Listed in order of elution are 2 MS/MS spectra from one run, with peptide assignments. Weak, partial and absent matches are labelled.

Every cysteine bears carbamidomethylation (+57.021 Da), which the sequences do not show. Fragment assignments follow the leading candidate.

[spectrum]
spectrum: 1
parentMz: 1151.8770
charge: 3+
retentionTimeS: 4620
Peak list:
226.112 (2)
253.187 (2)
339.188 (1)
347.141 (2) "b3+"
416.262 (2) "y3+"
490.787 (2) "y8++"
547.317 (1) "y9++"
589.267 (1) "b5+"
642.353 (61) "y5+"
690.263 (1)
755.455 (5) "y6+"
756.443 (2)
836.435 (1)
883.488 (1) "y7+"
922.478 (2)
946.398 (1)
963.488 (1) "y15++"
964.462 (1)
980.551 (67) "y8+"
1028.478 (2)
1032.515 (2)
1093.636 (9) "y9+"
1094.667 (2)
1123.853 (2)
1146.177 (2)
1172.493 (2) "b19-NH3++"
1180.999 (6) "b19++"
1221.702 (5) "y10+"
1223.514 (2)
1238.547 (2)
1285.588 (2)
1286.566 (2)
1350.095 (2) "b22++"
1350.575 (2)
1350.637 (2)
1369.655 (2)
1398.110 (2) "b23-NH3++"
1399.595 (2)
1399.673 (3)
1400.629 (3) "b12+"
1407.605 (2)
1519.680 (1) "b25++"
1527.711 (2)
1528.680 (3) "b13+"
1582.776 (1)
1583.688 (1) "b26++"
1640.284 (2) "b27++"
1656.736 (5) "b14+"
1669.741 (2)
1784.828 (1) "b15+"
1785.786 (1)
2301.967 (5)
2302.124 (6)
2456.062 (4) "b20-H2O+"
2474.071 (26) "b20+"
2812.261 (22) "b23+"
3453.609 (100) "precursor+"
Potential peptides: {"SQMLQ[Deamidated]QSSCHVLQQQCCQQLPQIPEQIR": "doubtful, 35%", "SQMLQQSSCHVLQQ[Deamidated]QCCQQLPQIPEQIR": "doubtful, 15%", "SQMLQQSSCHVLQ[Deamidated]QQCCQQLPQIPEQIR": "doubtful, 15%", "SQMLQQSSCHVLQ[Deamidated]QQCCQQLPQIPEQLR": "doubtful, 15%"}

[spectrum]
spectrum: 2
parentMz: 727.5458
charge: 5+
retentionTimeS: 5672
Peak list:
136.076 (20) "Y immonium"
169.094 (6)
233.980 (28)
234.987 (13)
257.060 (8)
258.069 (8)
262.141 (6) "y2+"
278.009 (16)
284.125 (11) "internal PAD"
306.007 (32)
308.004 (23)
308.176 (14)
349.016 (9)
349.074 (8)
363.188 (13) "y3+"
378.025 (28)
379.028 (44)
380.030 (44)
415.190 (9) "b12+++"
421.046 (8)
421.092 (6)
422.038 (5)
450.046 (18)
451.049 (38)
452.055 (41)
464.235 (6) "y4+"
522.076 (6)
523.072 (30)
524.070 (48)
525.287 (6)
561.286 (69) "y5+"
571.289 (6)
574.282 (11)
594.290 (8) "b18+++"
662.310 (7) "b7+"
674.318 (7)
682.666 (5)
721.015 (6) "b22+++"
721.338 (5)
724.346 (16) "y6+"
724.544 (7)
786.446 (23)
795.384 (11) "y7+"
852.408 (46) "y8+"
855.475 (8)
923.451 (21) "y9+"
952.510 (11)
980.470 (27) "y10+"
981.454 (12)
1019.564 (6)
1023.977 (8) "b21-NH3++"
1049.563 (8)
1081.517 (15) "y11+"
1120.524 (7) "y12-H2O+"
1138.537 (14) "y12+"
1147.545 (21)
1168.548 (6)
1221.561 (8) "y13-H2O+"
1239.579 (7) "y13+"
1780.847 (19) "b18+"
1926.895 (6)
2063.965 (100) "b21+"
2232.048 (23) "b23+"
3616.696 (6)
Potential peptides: {"HGTAHTGPHGH[Oxidation]HRPAAAAPADPAYTGTGAGAYPTTDK": "doubtful, 15%", "HGTAHTGPHGHH[Oxidation]RPAAAAPADPAYTGTGAGAYPTTDK": "doubtful, 15%", "HGTAHTGPH[Oxidation]GHHRPAAAAPADPAYTGTGAGAYPTTDK": "doubtful, 15%", "HGTAHTGPHGHHRP[Oxidation]AAAAPADPAYTGTGAGAYPTTDK": "doubtful, 10%"}
The fragments leave the site open.

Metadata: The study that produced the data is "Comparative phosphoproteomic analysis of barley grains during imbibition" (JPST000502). Sample conditions: organism: Hordeum vulgare; strain: Golden Promise; material: embryo; extract: phosphopeptide enrichment (HAMMOC, titania). Enzyme: trypsin. Acquisition instrument: TripleTOF 5600.